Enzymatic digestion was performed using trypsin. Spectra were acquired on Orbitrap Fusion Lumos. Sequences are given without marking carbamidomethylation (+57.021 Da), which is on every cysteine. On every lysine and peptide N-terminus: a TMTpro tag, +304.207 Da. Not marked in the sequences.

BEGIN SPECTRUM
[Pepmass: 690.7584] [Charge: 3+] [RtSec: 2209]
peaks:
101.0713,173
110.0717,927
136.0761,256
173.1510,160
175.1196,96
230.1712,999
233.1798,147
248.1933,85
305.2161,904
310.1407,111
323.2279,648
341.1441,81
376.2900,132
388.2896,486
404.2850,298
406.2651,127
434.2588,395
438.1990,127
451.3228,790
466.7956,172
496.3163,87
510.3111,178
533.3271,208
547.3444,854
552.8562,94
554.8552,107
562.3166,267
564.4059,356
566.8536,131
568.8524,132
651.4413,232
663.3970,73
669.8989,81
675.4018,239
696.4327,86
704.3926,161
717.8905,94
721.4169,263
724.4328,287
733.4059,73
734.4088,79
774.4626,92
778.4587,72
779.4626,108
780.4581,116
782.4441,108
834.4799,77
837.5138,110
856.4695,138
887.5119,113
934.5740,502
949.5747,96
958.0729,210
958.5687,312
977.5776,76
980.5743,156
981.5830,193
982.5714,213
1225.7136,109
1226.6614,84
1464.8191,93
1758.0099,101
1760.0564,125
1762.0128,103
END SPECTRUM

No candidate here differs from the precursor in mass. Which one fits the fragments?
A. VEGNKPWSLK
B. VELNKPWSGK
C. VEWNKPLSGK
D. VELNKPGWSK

Final answer: A, VEGNKPWSLK.

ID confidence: 99%
Peak assignments: 451.3228 y1, 564.4059 y2, 651.4413 y3, 837.5138 y4, 934.5740 y5, 404.2850 b1, 533.3271 b2, 704.3926 b4, 568.8524 b5++, 376.2900 a1, 305.2161 intact tag